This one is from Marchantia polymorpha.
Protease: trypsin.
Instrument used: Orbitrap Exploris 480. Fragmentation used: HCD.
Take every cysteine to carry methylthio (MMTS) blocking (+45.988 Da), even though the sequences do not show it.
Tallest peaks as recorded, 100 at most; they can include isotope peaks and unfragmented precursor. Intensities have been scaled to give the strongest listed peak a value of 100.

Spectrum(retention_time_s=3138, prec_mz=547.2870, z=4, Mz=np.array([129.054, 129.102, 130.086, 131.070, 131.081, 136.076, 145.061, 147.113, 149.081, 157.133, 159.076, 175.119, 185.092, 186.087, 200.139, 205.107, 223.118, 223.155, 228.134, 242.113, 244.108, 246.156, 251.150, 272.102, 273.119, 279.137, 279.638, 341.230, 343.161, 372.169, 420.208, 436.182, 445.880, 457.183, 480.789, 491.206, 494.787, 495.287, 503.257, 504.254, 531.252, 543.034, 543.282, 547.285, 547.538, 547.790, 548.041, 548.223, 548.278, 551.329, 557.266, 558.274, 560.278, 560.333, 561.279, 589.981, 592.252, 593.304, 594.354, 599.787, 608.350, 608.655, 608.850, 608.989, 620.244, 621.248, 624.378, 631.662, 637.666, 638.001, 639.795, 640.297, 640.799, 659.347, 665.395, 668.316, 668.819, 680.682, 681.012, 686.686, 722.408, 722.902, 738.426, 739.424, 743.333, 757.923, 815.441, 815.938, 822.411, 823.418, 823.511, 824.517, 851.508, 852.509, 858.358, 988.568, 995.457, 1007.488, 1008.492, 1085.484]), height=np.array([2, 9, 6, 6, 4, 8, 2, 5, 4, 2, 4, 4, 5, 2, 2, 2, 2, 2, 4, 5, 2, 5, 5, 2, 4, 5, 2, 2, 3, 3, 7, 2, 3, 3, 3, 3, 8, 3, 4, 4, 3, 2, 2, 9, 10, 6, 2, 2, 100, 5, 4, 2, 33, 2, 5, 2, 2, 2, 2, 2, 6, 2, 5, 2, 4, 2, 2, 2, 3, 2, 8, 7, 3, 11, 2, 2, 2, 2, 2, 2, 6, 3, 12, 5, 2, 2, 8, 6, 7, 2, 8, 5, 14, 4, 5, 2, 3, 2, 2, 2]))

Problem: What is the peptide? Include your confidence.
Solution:
- AIRPVSNIHLNLDADHGSEK (very high, 99%)

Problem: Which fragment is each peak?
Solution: y1 147.11, y4 420.21, y5 557.27, y5^2 279.14, y7 743.33, y7^2 372.17, y8 858.36, y10 1085.48, y11^2 599.79, y12^2 668.32, y12^3 445.88, b3 341.23, b6 624.38, b7 738.43, b8 851.51, b9 988.57, b9^2 494.79, b10^2 551.33, b11^2 608.35, b13^2 722.41, b14^2 757.92, b15^2 815.44, b17^3 608.66, b18^3 637.67, b19^3 680.68, y1-H2O 129.10, y1-NH3 130.09, a2 157.13, a8 823.51, parent-NH3^4 543.03, parent^4 547.29, NLD internal 343.16, y5^2 isotope 279.64, b9^2 isotope 495.29, parent-NH3^4 isotope 543.28, parent^4 isotope 547.54, parent^4 2nd isotope 547.79, parent^4 3rd isotope 548.04, y5 isotope 558.27, b11^2 isotope 608.85, b17^3 isotope 608.99, b18^3 isotope 638.00, y12^2 isotope 668.82, b19^3 isotope 681.01, b7 isotope 739.42, b15^2 isotope 815.94, a8 isotope 824.52, b8 isotope 852.51

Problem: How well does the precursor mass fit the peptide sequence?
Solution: The calculated m/z equals 547.2883; accordingly, the error equals -2.3 ppm.